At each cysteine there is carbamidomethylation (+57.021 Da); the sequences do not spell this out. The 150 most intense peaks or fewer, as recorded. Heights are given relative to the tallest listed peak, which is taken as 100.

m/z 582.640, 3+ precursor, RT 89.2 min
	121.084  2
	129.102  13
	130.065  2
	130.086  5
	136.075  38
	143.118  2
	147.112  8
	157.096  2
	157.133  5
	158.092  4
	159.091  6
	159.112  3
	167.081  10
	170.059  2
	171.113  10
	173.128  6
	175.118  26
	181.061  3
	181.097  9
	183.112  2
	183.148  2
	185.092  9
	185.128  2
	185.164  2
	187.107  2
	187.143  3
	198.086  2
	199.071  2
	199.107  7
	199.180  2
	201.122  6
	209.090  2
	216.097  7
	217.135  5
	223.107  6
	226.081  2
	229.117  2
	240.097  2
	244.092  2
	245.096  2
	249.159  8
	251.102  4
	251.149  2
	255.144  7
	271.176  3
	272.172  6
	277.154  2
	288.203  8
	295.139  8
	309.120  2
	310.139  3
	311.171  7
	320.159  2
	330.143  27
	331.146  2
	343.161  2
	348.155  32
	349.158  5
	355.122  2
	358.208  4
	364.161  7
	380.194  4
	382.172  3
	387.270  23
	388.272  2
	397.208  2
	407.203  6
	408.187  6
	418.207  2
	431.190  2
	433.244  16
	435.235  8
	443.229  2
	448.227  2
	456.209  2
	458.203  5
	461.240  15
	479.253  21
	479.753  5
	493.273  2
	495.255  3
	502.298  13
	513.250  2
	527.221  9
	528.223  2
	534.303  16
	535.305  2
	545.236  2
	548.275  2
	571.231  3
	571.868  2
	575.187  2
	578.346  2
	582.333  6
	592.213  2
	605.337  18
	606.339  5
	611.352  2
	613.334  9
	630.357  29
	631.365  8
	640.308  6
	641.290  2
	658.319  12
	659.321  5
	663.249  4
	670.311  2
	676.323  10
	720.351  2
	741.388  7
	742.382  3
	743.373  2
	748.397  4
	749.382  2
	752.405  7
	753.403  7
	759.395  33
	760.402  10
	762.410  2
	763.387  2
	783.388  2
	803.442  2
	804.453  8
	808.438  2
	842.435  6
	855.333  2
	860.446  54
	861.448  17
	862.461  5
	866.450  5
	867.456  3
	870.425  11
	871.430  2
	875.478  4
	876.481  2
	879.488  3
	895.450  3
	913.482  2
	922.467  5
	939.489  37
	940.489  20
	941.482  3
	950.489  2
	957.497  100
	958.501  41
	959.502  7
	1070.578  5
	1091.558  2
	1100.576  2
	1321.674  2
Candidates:
#1 ISQPSYIPTEQDVLR (99%)
Modifications: none
Molecular formula: C77H124N20O26
Theoretical neutral mass: 1744.8996 Da
Protein match: Guanine nucleotide-binding protein G(i) subunit alpha (MEDL_25129, A0A8S3RSG3)
Residues: 162-176
Taxon: Mytilus edulis
Measured neutral mass: 1744.898 Da
Marked peaks:
136.075  Y immonium
157.096  int. PS-CO
158.092  y1-NH3
167.081  int. PS-H2O
171.113  int. PT-CO
173.128  a2
175.118  y1
181.097  int. PT-H2O
183.112  b2-H2O
185.092  int. PS
198.086  int. SQ-H2O
199.107  int. PT
201.122  b2
216.097  int. SQ
223.107  int. SY-CO
244.092  int. QD
249.159  int. YI-CO
251.102  int. SY
271.176  y2-NH3
277.154  int. YI
288.203  y2
311.171  b3-H2O
330.143  int. PSY-H2O
331.146  int. PSY-H2O M+1
343.161  int. QDV
348.155  int. PSY
349.158  int. PSY M+1
387.270  y3
388.272  y3 M+1
456.209  int. PTEQ
461.240  int. PSYI
479.253  y8^2
479.753  y8^2 M+1
495.255  b5-H2O
502.298  y4
571.231  int. PTEQD
613.334  y5-NH3
630.357  y5
631.365  y5 M+1
658.319  b6-H2O
659.321  b6-H2O M+1
676.323  b6
741.388  y6-H2O
759.395  y6
760.402  y6 M+1
842.435  y7-H2O
860.446  y7
861.448  y7 M+1
939.489  y8-H2O
940.489  y8-H2O M+1
957.497  y8
958.501  y8 M+1
959.502  y8 M+2
1070.578  y9

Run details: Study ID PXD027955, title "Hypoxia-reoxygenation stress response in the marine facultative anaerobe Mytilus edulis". The sample was taken from Mytilus edulis. Conditions of this sample: material: digestive gland mitochondria; extract: phosphoprotein enrichment; treatment: hypoxia-reoxygenation (10 min anoxia, 15 min reoxygenation). Peptides were generated by digestion with trypsin. Note that the instrument was Q Exactive.